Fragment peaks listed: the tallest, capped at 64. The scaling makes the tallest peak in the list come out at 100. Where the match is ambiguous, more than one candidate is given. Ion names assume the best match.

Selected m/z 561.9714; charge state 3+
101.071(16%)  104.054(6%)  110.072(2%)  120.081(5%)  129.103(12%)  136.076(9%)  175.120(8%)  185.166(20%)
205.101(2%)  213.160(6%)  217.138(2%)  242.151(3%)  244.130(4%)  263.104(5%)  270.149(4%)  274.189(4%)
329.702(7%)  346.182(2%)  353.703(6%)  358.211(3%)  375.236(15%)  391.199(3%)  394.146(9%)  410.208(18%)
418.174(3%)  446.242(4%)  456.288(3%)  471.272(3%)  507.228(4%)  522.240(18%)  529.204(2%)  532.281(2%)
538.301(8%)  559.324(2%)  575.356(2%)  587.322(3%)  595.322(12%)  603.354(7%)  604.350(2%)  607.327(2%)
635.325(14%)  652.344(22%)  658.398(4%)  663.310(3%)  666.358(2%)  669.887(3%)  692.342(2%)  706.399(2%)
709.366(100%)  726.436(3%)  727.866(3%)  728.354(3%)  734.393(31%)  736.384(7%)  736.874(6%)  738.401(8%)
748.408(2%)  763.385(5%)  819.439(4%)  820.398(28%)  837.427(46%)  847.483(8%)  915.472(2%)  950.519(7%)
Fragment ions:
y1 +R	175.120
y2 +V	274.189
y3 +T	375.236
y4 +Y	538.301
y5 +G	595.322
y6 +G	652.344
y7 +G	709.366
y8 +Q	837.427
y9 +I	950.519
b2 +VI	213.160
b4 +KD	456.288
b5 +F	603.354
b6 +M	734.393
b7 +I	847.483
y3-NH3	358.211
y7-NH3	692.342
y7-H2O(2+)	346.182
y8-NH3	820.398
y8-H2O(2+)	410.208
y13-NH3(2+)	727.866
a2	185.166
a5	575.356
a6	706.399
IQ internal	242.151
KD internal	244.130
DF internal	263.104
KDF internal	391.199
DFM internal	394.146
DFMI internal	507.228
KDFM internal	522.240
imm(Q)	101.071
imm(M)	104.054
imm(F)	120.081
imm(Y)	136.076
Best candidate: VIKDFMIQGGGYTVR [confident]
PTMs: none | Elemental formula: C76H122N20O21S | Calculated monoisotopic mass: 1682.8814 Da | Matched intensity: 78% | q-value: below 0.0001 | Source protein: Peptidyl-prolyl cis-trans isomerase (ppiB-1, Q72FD0) | Protein's organism: Nitratidesulfovibrio vulgaris | Stretches of unproven order: V1-I2, K3-D4

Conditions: Organisms in this study: Nitratidesulfovibrio vulgaris str. Hildenborough and Methanococcus maripaludis S2. Recorded for this sample: material: whole cells; medium: CCMA medium, anaerobic, 37 °C; time: stationary phase. Protease: trypsin. Which instrument and fragmentation? Orbitrap Exploris 480 and HCD.